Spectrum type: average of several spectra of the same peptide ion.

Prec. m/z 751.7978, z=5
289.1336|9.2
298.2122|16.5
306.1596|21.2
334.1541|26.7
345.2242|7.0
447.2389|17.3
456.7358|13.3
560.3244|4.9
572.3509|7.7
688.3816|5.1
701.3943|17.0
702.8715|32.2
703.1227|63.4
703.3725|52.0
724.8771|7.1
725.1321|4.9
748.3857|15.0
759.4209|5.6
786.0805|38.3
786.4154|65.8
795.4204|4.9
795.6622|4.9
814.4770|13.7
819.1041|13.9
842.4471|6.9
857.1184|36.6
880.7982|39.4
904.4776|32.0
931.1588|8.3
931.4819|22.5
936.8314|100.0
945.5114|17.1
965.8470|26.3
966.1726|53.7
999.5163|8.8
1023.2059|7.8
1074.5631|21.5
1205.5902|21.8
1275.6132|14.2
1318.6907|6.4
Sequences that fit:
#1 WFILQATSPAANVLETVRGLLQHRSFTMSNPNR, probability 90%
Modified residues: none; Intensity explained: 58%; Backbone bonds with an ion: 13 of 32; From protein: Aminopeptidase N (pepN, P04825); Order not shown by the fragments: W1-F2, E15-R33
Ions assigned:
748.3857  y19+++
786.0805  y20+++
819.1041  y21+++
857.1184  y22+++
880.7982  y23+++
904.4776  y24+++
936.8314  y25+++
965.8470  y26+++
1023.2059  y28+++
334.1541  b2+
447.2389  b3+
560.3244  b4+
688.3816  b5+
759.4209  b6+
842.4471  b7-H2O+
306.1596  a2+
786.4154  y20+++ 13C
966.1726  y26+++ 13C

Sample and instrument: Sample: Escherichia coli. Fragmentation was done with HCD.